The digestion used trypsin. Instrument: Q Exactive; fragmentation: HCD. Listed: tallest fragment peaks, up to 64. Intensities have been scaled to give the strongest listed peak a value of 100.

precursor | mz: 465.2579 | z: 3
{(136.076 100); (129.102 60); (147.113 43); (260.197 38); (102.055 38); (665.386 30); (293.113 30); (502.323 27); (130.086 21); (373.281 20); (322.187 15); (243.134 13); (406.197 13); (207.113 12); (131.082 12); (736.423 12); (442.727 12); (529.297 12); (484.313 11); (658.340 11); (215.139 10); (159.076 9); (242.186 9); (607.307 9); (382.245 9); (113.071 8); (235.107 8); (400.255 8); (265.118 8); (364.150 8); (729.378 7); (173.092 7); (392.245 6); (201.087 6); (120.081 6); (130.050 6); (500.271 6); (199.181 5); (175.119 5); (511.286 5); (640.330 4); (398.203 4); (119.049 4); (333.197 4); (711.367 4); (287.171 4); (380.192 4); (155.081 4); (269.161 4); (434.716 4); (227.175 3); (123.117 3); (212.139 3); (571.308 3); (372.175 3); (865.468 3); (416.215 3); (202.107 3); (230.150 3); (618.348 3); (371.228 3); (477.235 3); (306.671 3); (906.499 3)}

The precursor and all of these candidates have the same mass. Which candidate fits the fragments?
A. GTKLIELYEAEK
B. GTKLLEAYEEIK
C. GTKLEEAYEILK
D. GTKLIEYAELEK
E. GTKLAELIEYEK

Answer: C
Matches (b and y ions) = 5 for A, 6 for B, 15 for C, 5 for D and 5 for E.

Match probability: 0.99
Annotation:
- 147.11: y1 +K
- 260.20: y2 +L
- 373.28: y3 +I
- 502.32: y4 +E
- 665.39: y5 +Y
- 333.20: y5++
- 736.42: y6 +A
- 865.47: y7 +E
- 618.35: y10++ +KLE
- 159.08: b2 +GT
- 287.17: b3 +K
- 400.26: b4 +L
- 529.30: b5 +E
- 658.34: b6 +E
- 729.38: b7 +A
- 129.10: y1-H2O
- 130.09: y1-NH3
- 242.19: y2-H2O
- 484.31: y4-H2O
- 269.16: b3-H2O
- 382.25: b4-H2O
- 511.29: b5-H2O
- 640.33: b6-H2O
- 711.37: b7-H2O
- 131.08: a2
- 173.09: internal EA-CO
- 199.18: internal IL-CO
- 201.09: internal EA
- 207.11: internal AY-CO
- 212.14: internal TK-H2O
- 215.14: internal LE-CO
- 227.18: internal IL
- 230.15: internal TK
- 235.11: internal AY
- 243.13: internal LE
- 265.12: internal YE-CO
- 293.11: internal YE
- 364.15: internal EAY
- 371.23: internal KLE
- 372.18: internal LEE
- 406.20: internal YEI
- 477.24: internal AYEI
- 500.27: internal KLEE
- 102.06: E immonium
- 136.08: Y immonium